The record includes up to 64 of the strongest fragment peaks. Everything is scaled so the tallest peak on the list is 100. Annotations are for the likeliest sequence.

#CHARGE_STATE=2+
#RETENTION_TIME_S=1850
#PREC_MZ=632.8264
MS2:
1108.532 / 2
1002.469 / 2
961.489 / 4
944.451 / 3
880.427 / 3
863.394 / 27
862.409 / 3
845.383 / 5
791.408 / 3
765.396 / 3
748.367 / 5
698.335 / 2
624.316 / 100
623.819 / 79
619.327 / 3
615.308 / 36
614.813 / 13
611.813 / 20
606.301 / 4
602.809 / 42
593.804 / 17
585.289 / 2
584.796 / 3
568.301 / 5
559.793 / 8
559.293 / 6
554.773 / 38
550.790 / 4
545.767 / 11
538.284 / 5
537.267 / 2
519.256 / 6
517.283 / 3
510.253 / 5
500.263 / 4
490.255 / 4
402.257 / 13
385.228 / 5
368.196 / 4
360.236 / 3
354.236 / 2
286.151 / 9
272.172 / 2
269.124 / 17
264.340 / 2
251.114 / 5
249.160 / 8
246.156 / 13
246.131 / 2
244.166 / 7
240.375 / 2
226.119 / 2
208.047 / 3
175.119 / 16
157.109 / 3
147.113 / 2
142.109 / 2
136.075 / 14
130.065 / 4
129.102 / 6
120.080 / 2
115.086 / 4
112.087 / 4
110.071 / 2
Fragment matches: R-NH3 immonium at 112.087, F immonium at 120.080, y1-H2O+ at 157.109, y1+ at 175.119, y2+ at 246.156, b2-NH3+ at 269.124, b2+ at 286.151, b3-NH3+ at 368.196, y3-NH3+ at 385.228, y3+ at 402.257, y8++ at 490.255, y4-NH3+ at 500.263, b8++ at 510.253, y4+ at 517.283, b9++ at 545.767, y9-H2O++ at 559.293, y9-NH3++ at 559.793, y9++ at 568.301, b5+ at 619.327, precursor-H2O++ at 623.819, precursor-NH3++ at 624.316, b6+ at 748.367, b7-H2O+ at 845.383, y7-H2O+ at 862.409, b7+ at 863.394, y7+ at 880.427, y8-H2O+ at 961.489, b8-NH3+ at 1002.469
Interpretation: ERVFSEDRAR
Estimated probability: 99%
Modifications: none | Formula: C52H85N19O18 | Calculated monoisotopic mass: 1263.6320 Da | Precursor error: +4.9 ppm | Share of listed intensity explained: 56% | Bonds covered: 8 of 9 | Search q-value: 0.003 | Protein: RAC-alpha serine/threonine-protein kinase (AKT1, P31749) | Neutral mass: 1263.638 Da | Order not fixed by the main ion series: F4-S5

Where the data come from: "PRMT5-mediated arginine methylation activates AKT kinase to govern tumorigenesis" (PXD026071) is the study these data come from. The sample was taken from Homo sapiens. Sample conditions: strain: HEK293T; material: cells; genotype: HA-AKT1 overexpression; time: 48 h post transfection; extract: HA immunoprecipitation, AKT1 gel band. The digesting enzyme was trypsin. Recorded with HCD fragmentation (instrument: Orbitrap Fusion Lumos).